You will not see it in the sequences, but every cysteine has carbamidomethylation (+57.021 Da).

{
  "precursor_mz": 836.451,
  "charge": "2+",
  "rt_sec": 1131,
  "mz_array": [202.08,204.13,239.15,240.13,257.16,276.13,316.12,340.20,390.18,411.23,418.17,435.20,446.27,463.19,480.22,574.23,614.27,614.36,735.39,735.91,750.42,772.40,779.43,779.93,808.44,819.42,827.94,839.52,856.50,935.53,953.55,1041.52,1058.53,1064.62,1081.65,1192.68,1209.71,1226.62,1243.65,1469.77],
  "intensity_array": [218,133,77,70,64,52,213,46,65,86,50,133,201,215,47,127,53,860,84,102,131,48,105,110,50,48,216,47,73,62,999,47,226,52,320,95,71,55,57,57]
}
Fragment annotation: y2+ at 204.13 | y3+ at 446.27 | y5+ at 614.36 | y6+ at 856.50 | y7+ at 953.55 | y8+ at 1081.65 | y9+ at 1209.71 | y11++ at 735.91 | b2+ at 202.08 | b3+ at 316.12 | b4+ at 463.19 | b8+ at 1058.53 | b10+ at 1226.62 | y8-NH3+ at 1064.62 | y9-NH3+ at 1192.68 | b5-NH3+ at 574.23 | b8-NH3+ at 1041.52 | a4+ at 435.20 | parent-NH3++ at 827.94 | internal-QK at 257.16 | internal-FQ at 276.13 | internal-PK[GG] at 340.20 | internal-NFQ at 390.18 | internal-K[GG]PA at 411.23 | internal-PK[GG]PAK[GG] at 750.42
Sequence: SNNFQKPK[GG]PAK[GG]GK (fairly high, 90%)
Mods: a diglycine remnant of ubiquitin on K8 and a diglycine remnant of ubiquitin on K11
Formula: C72H118N24O22
Explained intensity: 83%
Bonds covered: 9 of 12
Residues the ladder does not order: S1-N2, P9-A10, G12-K13

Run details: The material is from Mus musculus. Conditions of this sample: material: tibialis anterior muscle (pooled); extract: diGly (K-ε-GG) ubiquitin remnant peptide enrichment. The proteins underwent trypsin digestion. The fragmentation method was HCD, and the measurements were made on Orbitrap Fusion Lumos.